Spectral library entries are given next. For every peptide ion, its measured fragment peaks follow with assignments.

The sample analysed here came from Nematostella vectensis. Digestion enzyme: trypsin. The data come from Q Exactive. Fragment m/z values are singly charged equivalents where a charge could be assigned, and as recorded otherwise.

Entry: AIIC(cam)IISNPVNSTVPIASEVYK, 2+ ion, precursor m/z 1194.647
- 185.129 | 5 <b2>
- 246.127 | 5 <internal-IC(cam)-CO>
- 274.122 | 15 <internal-IC(cam)>
- 296.196 | 3
- 298.213 | 7 <b3>
- 310.174 | 9 <y2>
- 315.239 | 2
- 345.159 | 4
- 367.234 | 17
- 368.192 | 3
- 387.206 | 18 <internal-IIC(cam)>
- 409.242 | 5 <y3>
- 430.248 | 3 <a4>
- 458.243 | 25 <b4>
- 480.318 | 9
- 498.254 | 4 <internal-PIASE>
- 500.292 | 6 <internal-IIC(cam)I>
- 538.287 | 4 <y4>
- 543.334 | 7 <a5>
- 571.328 | 30 <b5>
- 580.308 | 5
- 597.321 | 11 <y11(2+)>
- 625.319 | 11 <y5>
- 640.342 | 3
- 641.303 | 4
- 658.356 | 3
- 663.381 | 4
- 684.412 | 11 <b6>
- 696.357 | 13 <y6>
- 737.363 | 4
- 753.431 | 2 <b7-H2O>
- 754.391 | 4
- 755.376 | 3
- 760.385 | 3
- 771.444 | 3 <b7>
- 772.413 | 4
- 850.445 | 5
- 867.472 | 3 <b8-H2O>
- 868.471 | 4
- 885.485 | 6 <b8>
- 888.479 | 3 <y8-H2O>
- 906.492 | 100 <y8>
- 1005.559 | 10 <y9>
- 1044.535 | 3
- 1106.614 | 8 <y10>
- 1128.575 | 5
- 1128.890 | 8
- 1129.211 | 4
- 1282.674 | 3 <b12>
- 1290.654 | 2 <y12-NH3>
- 1307.683 | 17 <y12>
- 1485.773 | 6
- 1497.861 | 20
- 1499.849 | 3
- 1503.803 | 83 <y14>
- 1617.850 | 13 <y15>
- 1619.826 | 3
- 1687.854 | 3 <y16-NH3>
- 1704.877 | 28 <y16>
- 1762.860 | 2
- 1817.960 | 14 <y17>
- 1820.866 | 2
- 2086.083 | 18
- 2389.224 | 12
Confidence in the match: firm, 99%